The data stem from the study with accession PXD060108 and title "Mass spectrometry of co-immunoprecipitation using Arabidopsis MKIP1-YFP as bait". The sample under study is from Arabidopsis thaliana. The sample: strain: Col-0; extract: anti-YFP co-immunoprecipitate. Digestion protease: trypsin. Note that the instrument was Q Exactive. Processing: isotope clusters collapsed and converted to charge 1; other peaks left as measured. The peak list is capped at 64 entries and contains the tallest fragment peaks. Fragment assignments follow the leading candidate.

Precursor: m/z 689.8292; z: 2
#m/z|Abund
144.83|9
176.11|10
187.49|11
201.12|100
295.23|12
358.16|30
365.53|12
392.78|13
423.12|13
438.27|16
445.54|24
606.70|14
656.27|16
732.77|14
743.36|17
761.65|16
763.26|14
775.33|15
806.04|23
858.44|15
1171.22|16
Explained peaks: [(438.27, "y3+ +YKK"), (858.44, "y7+"), (358.16, "b3+ +DIE"), (201.12, "a2+")]
Sequences that fit:
* DIEYGEAYYKK, probability 0.90
Calculated mass: 1377.6452 Da; Error: -1.0 ppm; Share of listed intensity explained: 39%; Bond coverage: 3 of 10; Residues whose order the peaks leave open: D1-E3, G5-Y8, Y9-K11